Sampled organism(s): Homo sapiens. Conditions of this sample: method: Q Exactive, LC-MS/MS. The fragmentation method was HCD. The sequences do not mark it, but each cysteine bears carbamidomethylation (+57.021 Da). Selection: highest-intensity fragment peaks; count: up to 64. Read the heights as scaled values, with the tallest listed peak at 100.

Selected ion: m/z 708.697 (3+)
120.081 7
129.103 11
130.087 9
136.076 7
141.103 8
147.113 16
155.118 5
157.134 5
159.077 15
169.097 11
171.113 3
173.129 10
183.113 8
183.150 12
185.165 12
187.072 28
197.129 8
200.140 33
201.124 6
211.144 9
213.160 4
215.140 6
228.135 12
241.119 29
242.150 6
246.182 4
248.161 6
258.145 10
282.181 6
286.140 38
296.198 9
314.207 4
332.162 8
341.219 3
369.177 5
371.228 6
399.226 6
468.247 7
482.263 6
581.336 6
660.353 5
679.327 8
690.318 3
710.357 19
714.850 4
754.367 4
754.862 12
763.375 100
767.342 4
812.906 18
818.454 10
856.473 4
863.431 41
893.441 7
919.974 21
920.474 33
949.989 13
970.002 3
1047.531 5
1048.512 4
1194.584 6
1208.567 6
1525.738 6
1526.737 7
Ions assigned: 763.375 [y13^2], 863.431 [y15^2], 286.140 [b3], 920.474 [y16^2 isotope], 187.072 [b2], 919.974 [y16^2], 812.906 [y14^2], 147.113 [y1], 159.077 [a2], 185.165 [internal-VI-CO], 754.862 [y13-NH3^2], 129.103 [y1-H2O], 169.097 [internal-PA], 258.145 [a3], 173.129 [internal-TV-CO], 818.454 [y7], 296.198 [internal-VIT-H2O], 130.087 [y1-NH3], 197.129 [internal-VP], 679.327 [y11^2], 332.162 [internal-PAY], 183.113 [internal-TV-H2O], 141.103 [internal-PA-CO], 1526.737 [y13 isotope], 120.081 [Imm-F], 136.076 [Imm-Y], 201.124 [internal-TV], 248.161 [y2], 1194.584 [y10], 215.140 [internal-IT], 581.336 [b6-H2O], 399.226 [b4], 1525.738 [y13], 482.263 [b5-H2O], 371.228 [a4], 1047.531 [y9], 754.367 [y13-H2O^2], 314.207 [internal-VIT], 213.160 [internal-VI], 714.850 [y12^2], 171.113 [internal-AV]
Candidate: N(+0.98)AVITVPAYFNDSQRQATK
Reliability: 0.99
Other contenders: none close
Modified residues: deamidation on N1
Calculated mass: 2123.0647 Da
Cleavages seen: 12 of 18
Measured neutral mass: 2123.069 Da
Residues the ladder does not order: N1-A2, N11-D12, S13-A17